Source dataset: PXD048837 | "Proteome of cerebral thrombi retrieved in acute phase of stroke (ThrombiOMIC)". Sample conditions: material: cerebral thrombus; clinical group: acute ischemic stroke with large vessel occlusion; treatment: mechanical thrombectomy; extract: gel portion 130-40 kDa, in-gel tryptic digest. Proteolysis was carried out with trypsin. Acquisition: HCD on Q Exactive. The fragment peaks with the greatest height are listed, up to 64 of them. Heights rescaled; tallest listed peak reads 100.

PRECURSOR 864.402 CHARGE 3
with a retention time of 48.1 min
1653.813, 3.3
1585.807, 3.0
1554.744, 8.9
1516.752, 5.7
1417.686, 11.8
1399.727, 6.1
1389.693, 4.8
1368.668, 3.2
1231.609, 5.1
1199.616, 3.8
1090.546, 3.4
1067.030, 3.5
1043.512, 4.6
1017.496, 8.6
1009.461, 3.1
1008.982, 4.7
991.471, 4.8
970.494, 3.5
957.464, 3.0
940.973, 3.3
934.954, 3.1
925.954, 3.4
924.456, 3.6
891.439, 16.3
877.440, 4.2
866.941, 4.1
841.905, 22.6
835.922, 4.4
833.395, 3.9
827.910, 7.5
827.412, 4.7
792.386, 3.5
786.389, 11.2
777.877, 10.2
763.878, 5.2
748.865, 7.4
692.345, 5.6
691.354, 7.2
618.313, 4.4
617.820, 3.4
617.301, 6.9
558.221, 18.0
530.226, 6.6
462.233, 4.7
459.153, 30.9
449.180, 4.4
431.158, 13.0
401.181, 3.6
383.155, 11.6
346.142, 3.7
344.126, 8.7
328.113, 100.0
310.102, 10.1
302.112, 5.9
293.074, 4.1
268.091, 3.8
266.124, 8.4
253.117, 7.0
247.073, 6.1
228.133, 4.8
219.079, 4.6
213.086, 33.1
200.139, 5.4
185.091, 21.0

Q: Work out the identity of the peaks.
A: y2 253.117 | y5 617.301 | y9 1043.512 | y10 1199.616 | y12 1399.727 | y13 1585.807 | y14^2+ 866.941 | y15^2+ 924.456 | y16^2+ 1017.496 | y17^2+ 1067.030 | b2 213.086 | b3 328.113 | b4 459.153 | b5 558.221 | y4-H2O 462.233 | y16-NH3^2+ 1008.982 | b3-H2O 310.102 | a2 185.091 | a4 431.158 | a5 530.226 | int(QV-CO) 200.139 | int(DM-CO) 219.079 | int(QV) 228.133 | int(DM) 247.073 | int(HQ) 266.124 | int(WD) 302.112 | int(PDM) 344.126 | int(DMV) 346.142 | int(VWD) 401.181 | int(WDF) 449.180

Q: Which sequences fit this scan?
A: DPDMVWDFWSLRPESLHQVSF [very high]

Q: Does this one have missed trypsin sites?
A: No.

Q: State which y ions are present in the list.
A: y2, y5, y9, y10, y12, y13, y14, y15, y16 and y17.

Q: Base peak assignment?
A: Ion: b3. m/z: 328.113. Corresponds to the first 3 residues (DPD), charge 1+.

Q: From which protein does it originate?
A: Catalase (CAT, P04040), residues 178 to 198 (other genes whose proteins hold it: 1).